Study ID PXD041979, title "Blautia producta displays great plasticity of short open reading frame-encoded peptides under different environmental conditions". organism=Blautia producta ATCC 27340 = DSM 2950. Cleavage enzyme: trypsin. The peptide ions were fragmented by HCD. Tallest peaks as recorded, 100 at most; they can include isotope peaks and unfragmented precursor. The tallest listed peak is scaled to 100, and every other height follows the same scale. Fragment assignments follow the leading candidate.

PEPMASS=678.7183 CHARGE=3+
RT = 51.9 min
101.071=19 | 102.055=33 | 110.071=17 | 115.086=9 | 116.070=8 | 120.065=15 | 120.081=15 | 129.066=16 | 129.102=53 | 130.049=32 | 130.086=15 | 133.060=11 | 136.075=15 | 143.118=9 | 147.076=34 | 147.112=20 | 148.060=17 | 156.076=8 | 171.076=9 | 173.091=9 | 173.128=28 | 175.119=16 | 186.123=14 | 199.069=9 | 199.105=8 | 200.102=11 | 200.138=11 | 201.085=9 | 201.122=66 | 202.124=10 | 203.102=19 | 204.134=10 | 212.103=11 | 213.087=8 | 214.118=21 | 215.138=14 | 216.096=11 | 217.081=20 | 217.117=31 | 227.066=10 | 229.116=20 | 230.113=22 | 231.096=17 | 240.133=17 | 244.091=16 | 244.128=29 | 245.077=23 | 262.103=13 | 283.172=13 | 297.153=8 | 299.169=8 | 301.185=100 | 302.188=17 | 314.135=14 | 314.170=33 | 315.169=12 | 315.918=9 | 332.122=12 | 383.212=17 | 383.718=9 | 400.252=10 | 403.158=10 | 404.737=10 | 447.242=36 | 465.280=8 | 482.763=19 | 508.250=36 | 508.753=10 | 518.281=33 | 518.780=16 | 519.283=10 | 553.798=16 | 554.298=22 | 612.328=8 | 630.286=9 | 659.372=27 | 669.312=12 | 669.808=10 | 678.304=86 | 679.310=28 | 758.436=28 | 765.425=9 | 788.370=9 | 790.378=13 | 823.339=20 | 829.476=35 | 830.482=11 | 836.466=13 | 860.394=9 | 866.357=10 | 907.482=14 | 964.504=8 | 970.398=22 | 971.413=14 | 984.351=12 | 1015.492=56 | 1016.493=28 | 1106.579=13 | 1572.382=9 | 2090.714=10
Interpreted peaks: 147.11 y1, 204.13 y2, 301.19 y3, 400.25 y4, 659.37 y7, 758.44 y8, 829.48 y9, 240.13 b3, 836.47 b10, 907.48 b11, 518.28 b13 2+, 1106.58 b14, 553.80 b14 2+, 129.10 y1-H2O, 130.09 y1-NH3, 186.12 y2-H2O, 765.43 b19-H2O 2+, 115.09 a2, 200.10 internal AAG, 212.10 internal AAS-H2O, 230.11 internal AAS, 299.17 internal AGAV, 465.28 internal PAAKP, 302.19 y3 13C, 518.78 b13 2+ 13C, 519.28 b13 2+ 13C2, 830.48 y9 13C
Putative peptide: AAPAAKPAASAAGAVAVTASVPGK
Match confidence: probable, 95%
Calculated mass: 2033.1269 Da
Error: +3.0 ppm
Bond coverage: 12 of 23
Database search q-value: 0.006
From protein: Biotin/lipoyl-binding carrier protein (GXM18_01755, A0ABX6J2L0)
Neutral mass: 2033.133 Da